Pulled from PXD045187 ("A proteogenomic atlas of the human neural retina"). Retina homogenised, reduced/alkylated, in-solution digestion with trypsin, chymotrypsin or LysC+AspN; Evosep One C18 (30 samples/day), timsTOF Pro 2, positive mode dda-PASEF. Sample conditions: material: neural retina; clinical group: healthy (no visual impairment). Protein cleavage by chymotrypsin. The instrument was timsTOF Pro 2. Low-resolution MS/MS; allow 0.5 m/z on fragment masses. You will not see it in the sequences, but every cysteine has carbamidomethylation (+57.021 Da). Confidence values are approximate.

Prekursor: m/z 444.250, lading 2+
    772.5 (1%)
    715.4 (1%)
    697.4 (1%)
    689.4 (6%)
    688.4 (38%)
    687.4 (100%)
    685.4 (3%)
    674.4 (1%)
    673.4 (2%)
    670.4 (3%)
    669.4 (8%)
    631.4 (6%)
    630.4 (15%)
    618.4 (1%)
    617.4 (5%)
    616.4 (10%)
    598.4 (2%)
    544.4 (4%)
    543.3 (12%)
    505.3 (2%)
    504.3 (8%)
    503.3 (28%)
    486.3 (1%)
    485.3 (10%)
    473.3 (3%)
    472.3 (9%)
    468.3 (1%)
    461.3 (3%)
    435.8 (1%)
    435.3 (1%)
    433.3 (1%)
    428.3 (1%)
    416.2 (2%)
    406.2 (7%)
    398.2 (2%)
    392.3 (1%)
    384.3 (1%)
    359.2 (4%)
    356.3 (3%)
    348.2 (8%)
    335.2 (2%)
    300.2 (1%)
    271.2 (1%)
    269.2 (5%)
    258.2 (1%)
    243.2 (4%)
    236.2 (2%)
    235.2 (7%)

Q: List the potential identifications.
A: SLGSALRPS (prob. 99%)

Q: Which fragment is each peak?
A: y3 359.2, y4 472.3, y5 543.3, y6 630.4, y7 687.4, b5 416.2, b7 685.4, y7-H2O 669.4, y4 isotope 473.3, y5 isotope 544.4, y6 isotope 631.4, y7 isotope 688.4

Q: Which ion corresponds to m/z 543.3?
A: The identity of the m/z 543.3 peak is y5: the last 5 residues (ALRPS), charge 1+.

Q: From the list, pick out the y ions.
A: y3, y4, y5, y6 and y7.

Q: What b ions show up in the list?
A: b5 and b7.

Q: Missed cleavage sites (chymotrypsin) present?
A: The count is 2, after L2 and L6.